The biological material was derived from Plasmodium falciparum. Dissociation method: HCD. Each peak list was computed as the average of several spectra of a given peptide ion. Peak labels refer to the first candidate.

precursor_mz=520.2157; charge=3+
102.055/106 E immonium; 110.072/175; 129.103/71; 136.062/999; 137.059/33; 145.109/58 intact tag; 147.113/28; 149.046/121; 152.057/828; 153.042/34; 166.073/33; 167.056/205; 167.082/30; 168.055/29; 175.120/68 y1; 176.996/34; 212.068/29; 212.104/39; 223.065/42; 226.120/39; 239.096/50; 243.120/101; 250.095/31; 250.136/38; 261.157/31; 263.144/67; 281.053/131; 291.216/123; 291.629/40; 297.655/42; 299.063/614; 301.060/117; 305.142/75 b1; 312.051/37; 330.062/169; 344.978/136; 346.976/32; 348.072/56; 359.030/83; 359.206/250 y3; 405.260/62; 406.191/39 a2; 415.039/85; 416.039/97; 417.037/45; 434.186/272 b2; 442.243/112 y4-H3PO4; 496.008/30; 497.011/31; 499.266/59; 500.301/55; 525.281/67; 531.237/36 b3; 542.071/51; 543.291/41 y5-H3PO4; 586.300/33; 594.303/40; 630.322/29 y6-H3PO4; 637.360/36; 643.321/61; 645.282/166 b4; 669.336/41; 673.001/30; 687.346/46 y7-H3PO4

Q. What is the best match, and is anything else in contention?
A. (itraq4)-C(cam)EPNEGSTT(ph)PSR
Posterior probability: 90%
Also possible: none close

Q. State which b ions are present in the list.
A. b1, b2, b3 and b4.

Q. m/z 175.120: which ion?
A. The identity of the m/z 175.120 peak is y1: the last residue (R), charge 1+.

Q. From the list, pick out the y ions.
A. y1 and y3.